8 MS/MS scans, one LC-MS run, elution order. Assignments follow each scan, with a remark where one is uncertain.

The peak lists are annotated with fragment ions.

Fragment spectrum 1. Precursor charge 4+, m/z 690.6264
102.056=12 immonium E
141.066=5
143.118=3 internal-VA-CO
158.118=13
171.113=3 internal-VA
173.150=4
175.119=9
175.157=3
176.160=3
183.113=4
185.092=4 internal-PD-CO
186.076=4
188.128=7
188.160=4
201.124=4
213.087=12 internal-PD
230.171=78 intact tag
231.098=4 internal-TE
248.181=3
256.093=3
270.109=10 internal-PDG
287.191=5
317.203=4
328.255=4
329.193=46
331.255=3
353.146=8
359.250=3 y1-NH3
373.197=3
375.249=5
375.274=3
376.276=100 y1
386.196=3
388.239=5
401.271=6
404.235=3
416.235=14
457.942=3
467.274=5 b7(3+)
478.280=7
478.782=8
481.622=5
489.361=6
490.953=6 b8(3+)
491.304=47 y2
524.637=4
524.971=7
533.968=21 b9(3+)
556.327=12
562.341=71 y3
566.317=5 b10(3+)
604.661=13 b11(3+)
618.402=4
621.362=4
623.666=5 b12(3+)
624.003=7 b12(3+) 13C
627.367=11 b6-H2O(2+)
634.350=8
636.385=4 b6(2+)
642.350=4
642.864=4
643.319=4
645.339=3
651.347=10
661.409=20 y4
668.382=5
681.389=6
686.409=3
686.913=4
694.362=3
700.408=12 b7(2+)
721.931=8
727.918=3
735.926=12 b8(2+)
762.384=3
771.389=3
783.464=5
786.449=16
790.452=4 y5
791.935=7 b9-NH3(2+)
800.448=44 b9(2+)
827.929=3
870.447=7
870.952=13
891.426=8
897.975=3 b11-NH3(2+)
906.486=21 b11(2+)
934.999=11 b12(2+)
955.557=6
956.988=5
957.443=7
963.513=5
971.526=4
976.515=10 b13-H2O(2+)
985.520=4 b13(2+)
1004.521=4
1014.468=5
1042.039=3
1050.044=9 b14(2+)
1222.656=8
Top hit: [TMT6plex]-QK[TMT6plex]QRE[Methyl]EQAEPDGTEVADK[TMT6plex]
How sure: 40%
Also possible: [TMT6plex]-QK[TMT6plex]QREE[Methyl]QAEPDGTEVADK[TMT6plex] (40%)

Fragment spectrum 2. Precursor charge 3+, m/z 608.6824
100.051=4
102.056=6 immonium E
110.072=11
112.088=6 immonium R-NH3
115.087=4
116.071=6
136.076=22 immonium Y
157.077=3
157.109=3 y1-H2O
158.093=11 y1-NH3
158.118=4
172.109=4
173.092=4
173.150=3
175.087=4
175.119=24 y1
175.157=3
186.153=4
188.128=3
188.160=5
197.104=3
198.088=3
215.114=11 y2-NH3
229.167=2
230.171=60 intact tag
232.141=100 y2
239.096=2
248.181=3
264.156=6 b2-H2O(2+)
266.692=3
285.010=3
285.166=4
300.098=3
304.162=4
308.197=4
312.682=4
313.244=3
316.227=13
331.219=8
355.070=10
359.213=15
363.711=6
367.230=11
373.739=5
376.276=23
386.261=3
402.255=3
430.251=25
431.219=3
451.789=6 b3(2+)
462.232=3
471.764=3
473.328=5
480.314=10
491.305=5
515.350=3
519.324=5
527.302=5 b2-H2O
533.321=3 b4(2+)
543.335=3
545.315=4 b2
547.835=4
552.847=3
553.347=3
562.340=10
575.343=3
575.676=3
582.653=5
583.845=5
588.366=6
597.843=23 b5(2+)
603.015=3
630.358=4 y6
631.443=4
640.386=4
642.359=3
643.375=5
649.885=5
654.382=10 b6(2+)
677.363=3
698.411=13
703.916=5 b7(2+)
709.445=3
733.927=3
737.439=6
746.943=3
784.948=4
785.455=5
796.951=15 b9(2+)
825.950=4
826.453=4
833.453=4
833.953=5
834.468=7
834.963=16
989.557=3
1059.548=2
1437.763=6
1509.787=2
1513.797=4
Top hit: [TMT6plex]-SK[Succinyl]K[TMT6plex]YEIVADGR
How sure: 75%

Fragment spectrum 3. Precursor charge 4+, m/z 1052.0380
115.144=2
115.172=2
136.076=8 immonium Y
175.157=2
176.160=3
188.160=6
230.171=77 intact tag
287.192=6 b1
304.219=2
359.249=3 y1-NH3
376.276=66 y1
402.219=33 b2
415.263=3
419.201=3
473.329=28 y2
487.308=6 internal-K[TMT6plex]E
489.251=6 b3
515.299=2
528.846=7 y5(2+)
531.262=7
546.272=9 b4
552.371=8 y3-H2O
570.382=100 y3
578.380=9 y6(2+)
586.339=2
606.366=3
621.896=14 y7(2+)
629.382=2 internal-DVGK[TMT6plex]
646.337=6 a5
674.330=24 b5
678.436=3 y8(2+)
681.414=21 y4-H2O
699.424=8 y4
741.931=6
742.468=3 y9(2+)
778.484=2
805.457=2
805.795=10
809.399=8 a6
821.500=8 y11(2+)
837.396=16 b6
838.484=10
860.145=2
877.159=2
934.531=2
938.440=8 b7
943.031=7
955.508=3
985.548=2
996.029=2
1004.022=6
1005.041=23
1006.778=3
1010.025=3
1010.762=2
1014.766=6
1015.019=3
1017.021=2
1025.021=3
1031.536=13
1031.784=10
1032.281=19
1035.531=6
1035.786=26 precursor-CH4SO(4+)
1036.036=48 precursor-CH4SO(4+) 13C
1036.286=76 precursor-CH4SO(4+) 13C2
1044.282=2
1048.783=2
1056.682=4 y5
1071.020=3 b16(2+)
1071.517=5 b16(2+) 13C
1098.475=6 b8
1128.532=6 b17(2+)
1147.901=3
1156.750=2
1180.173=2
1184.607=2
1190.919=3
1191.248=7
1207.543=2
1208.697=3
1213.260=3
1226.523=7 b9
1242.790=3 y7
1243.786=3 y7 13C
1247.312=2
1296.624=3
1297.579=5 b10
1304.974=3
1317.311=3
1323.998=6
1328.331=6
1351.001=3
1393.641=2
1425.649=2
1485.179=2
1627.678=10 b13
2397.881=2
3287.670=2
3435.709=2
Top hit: [TMT6plex]-GDSGQYTC[Carbamidomethyl]QATNDVGK[TMT6plex]DM[Oxidation]C[Carbamidomethyl]SAQLSVK[TMT6plex]EPPK[TMT6plex] isolated at M+1
How sure: 99%

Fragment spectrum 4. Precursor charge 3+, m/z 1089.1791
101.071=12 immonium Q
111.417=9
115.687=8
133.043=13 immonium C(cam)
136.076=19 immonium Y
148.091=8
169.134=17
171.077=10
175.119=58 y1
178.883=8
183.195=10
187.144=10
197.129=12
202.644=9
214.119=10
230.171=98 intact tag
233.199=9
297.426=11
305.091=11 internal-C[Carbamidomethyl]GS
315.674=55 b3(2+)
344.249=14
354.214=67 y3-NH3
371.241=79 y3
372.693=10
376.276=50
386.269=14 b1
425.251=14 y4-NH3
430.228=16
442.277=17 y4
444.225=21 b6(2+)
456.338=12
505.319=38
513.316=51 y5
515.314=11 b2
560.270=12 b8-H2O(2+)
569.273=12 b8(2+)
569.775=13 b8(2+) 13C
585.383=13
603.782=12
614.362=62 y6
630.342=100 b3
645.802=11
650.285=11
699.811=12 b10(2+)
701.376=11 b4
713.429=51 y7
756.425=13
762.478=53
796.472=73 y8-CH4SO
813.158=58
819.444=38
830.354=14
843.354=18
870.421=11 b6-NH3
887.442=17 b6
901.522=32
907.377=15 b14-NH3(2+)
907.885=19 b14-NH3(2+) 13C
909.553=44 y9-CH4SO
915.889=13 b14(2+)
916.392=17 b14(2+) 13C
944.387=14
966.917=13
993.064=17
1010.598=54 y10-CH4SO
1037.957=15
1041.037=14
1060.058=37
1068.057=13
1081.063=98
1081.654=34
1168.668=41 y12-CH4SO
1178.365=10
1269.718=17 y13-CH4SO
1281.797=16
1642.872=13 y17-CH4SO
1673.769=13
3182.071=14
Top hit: [TMT6plex]-REDAGEYSC[Carbamidomethyl]TC[Carbamidomethyl]GSQTTSATLM[Oxidation]VTAAPVR isolated at M+1
How sure: 99%

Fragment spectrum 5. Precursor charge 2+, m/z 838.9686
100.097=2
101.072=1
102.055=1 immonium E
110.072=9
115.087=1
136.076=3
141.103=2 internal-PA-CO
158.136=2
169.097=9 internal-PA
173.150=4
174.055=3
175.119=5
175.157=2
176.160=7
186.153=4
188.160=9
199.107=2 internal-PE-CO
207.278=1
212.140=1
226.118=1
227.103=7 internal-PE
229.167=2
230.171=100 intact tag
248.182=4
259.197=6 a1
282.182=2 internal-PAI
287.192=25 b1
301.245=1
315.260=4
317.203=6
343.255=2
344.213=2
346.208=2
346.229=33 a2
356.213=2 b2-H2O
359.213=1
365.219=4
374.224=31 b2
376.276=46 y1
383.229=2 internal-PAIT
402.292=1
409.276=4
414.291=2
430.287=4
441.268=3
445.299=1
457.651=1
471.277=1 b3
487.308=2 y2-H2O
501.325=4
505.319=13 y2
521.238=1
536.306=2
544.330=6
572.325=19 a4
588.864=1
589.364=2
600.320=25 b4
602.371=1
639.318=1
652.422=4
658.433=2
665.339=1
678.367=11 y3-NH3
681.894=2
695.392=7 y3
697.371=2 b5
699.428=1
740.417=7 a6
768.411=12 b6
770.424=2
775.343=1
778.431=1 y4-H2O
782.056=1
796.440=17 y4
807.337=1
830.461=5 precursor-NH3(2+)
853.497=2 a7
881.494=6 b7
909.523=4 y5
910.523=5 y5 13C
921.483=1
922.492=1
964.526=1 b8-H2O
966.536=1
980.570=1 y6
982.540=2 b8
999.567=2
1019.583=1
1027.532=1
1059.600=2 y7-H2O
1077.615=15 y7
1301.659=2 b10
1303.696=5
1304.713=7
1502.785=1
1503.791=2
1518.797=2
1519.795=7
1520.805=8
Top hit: [TMT6plex]-GSPEPAITW[Trp->Kynurenin]EK[TMT6plex]
How sure: 90%

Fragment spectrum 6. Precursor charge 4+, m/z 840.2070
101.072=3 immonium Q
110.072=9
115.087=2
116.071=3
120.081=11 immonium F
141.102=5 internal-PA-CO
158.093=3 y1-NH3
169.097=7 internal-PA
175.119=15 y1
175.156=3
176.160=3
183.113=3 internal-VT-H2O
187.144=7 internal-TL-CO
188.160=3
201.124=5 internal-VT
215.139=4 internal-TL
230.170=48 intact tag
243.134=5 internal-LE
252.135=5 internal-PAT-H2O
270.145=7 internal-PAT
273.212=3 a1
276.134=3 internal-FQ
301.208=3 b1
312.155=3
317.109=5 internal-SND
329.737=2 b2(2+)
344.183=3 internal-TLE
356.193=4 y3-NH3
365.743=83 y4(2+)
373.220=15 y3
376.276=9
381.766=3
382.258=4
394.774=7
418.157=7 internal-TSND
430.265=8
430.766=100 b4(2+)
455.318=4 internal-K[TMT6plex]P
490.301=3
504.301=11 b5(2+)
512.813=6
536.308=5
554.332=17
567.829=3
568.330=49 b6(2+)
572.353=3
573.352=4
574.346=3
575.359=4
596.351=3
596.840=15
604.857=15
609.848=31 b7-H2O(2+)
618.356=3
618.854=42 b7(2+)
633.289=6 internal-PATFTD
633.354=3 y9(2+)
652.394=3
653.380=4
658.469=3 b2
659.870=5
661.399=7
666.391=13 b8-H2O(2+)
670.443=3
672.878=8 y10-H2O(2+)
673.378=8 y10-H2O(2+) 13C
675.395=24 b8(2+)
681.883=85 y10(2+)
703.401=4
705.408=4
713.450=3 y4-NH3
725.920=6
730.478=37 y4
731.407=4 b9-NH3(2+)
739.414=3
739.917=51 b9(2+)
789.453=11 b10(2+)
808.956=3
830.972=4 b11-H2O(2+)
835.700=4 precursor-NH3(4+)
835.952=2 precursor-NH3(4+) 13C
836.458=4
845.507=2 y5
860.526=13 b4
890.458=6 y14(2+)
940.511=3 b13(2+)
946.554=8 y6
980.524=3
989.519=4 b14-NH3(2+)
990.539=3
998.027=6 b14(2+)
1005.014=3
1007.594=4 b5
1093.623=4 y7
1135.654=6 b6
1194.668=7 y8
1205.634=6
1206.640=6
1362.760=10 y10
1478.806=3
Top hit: [TMT6plex]-AK[TMT6plex]SDFQTLEVTSNDPATFTDK[TMT6plex]PTR isolated at M+1
How sure: 99%

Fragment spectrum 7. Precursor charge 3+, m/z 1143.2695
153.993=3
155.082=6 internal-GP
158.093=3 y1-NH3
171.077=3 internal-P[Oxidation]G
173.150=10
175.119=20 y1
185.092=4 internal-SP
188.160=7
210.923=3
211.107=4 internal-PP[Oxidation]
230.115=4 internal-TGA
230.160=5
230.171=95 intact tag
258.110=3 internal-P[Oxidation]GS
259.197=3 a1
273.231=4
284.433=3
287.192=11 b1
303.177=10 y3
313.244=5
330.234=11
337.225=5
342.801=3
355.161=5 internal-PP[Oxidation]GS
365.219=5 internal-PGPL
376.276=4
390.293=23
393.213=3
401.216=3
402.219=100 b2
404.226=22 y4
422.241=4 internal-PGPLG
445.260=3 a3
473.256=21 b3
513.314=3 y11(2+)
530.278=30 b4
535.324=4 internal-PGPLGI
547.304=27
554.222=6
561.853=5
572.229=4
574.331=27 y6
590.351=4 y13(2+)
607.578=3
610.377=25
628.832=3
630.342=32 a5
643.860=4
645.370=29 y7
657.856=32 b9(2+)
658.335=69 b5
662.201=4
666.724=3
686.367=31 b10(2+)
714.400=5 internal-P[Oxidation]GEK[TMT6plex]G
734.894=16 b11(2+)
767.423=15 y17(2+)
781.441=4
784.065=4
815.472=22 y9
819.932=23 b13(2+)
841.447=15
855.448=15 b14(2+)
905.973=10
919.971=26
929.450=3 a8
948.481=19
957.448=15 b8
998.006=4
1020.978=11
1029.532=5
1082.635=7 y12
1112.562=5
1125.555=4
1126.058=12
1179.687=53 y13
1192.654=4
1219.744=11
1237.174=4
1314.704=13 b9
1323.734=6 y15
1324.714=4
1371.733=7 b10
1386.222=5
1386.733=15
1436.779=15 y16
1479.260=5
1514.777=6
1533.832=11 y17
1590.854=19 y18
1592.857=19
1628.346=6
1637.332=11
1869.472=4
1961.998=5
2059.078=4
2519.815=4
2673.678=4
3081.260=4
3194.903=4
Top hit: [TMT6plex]-GDAGQP[Oxidation]GEK[TMT6plex]GPP[Oxidation]GAQGPP[Oxidation]GSPGPLGIAGLTGAR
How sure: 70%

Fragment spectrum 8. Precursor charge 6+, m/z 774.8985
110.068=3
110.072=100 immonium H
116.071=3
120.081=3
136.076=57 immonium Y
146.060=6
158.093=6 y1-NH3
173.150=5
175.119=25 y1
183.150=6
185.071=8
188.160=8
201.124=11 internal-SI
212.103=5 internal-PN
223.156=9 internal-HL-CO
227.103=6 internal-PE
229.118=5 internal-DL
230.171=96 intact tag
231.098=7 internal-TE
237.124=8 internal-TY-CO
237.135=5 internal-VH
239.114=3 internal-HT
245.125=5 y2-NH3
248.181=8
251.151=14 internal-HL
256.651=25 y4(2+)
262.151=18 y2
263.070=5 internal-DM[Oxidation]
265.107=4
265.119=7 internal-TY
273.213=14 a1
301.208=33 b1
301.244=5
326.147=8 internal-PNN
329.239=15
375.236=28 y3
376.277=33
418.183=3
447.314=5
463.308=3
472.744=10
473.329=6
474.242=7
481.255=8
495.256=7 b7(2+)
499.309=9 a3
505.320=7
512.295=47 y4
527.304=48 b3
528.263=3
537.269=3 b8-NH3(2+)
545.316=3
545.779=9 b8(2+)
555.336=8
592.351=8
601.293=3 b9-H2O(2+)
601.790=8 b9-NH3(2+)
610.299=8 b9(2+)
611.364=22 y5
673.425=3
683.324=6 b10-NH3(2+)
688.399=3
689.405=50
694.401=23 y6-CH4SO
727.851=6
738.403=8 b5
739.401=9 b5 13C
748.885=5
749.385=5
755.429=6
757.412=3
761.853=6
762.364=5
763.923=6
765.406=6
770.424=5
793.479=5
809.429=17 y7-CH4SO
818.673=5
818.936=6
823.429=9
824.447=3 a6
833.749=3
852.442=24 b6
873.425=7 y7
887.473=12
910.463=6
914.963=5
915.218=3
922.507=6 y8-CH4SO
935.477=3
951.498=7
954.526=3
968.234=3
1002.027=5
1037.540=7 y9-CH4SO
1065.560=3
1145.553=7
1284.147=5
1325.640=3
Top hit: [TMT6plex]-APEPNNHTEYASIETGK[TMT6plex]VPRPEDTLTYADLDM[Oxidation]VHLSR isolated at M+3
How sure: 85%

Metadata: Taxon: Mus musculus. Proteolysis: trypsin. Peptides were fragmented with HCD and the spectra were recorded on Q Exactive.